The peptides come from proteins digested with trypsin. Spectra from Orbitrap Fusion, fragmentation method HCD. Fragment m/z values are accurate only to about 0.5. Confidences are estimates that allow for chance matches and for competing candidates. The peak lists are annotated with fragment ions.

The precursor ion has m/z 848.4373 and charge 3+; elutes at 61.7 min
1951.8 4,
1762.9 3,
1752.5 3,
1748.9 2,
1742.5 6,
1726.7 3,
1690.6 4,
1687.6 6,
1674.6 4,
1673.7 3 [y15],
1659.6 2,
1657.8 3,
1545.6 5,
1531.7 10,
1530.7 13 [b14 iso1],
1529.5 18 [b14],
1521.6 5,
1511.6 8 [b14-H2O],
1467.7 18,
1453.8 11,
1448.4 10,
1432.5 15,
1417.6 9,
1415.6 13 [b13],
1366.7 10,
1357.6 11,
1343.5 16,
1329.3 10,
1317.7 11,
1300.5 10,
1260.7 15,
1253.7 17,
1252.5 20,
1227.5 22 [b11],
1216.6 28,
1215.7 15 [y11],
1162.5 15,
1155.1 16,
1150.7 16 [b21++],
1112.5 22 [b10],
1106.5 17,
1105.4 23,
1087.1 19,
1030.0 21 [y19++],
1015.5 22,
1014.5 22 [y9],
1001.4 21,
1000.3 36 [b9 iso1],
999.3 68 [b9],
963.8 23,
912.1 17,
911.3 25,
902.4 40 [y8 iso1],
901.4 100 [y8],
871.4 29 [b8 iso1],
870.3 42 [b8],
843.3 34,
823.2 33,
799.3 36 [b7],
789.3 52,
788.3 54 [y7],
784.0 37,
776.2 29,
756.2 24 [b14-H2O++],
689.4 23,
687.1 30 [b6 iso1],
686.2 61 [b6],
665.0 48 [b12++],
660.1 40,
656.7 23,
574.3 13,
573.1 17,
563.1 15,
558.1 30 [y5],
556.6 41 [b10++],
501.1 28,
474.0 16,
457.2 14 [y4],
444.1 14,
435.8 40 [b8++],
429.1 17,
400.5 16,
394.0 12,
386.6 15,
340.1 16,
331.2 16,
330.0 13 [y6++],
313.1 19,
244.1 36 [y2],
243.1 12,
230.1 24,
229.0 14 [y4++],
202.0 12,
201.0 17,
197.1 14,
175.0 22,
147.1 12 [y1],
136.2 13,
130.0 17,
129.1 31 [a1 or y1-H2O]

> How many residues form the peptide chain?
A total of 23 residues.

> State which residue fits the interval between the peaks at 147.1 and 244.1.
A gap of 97.0 fits proline (P), residue mass 97.1.

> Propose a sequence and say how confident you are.
REEAAELAELDTSNIIETTGRPK
Probability: 99%

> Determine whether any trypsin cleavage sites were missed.
The missed-cleavage count is 1, with no cut after R1.

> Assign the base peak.
m/z 901.4 is identified as y8, representing the last 8 residues (IETTGRPK), charge 1+.

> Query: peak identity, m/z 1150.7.
m/z 1150.7 = b21++; the first 21 residues (REEAAELAELDTSNIIETTGR), charge 2+.